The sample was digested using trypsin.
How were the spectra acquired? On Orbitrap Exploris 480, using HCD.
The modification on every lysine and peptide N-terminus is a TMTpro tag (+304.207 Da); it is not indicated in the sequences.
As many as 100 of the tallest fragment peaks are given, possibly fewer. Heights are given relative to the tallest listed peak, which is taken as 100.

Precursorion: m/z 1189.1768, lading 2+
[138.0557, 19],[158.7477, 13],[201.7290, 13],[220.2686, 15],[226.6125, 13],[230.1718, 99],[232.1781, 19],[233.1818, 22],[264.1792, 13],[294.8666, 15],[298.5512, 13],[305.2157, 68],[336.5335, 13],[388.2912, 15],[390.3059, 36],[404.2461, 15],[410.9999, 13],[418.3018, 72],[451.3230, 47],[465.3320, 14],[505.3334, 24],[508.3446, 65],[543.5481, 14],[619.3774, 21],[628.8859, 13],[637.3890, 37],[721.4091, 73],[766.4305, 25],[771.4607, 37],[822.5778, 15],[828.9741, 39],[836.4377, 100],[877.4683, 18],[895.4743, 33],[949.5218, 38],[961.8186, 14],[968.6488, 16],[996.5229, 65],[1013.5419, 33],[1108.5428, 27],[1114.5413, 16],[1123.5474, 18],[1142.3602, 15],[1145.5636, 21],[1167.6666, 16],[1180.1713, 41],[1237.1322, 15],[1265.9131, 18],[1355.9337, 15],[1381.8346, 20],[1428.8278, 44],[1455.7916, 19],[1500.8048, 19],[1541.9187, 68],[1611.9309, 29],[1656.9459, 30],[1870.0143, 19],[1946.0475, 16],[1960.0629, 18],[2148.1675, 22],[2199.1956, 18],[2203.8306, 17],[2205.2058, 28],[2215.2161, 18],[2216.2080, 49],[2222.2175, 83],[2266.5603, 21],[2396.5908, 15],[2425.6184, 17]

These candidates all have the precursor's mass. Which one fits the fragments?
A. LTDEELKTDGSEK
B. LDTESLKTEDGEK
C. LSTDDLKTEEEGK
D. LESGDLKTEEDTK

Choice C, LSTDDLKTEEEGK. b and y ion matches: 3 for A, 4 for B, 20 for C and 3 for D.

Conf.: very strong
Annotated peaks: 451.3230 [y1]; 508.3446 [y2]; 637.3890 [y3]; 766.4305 [y4]; 895.4743 [y5]; 996.5229 [y6]; 1428.8278 [y7]; 1541.9187 [y8]; 771.4607 [y8²⁺]; 1656.9459 [y9]; 828.9741 [y9²⁺]; 1960.0629 [y12]; 418.3018 [b1]; 505.3334 [b2]; 721.4091 [b4]; 836.4377 [b5]; 949.5218 [b6]; 1381.8346 [b7]; 1611.9309 [b9]; 1870.0143 [b11]; 619.3774 [y3-H2O]; 877.4683 [y5-H2O]; 390.3059 [a1]; 1180.1713 [precursor-H2O²⁺]; 305.2157 [tag ion]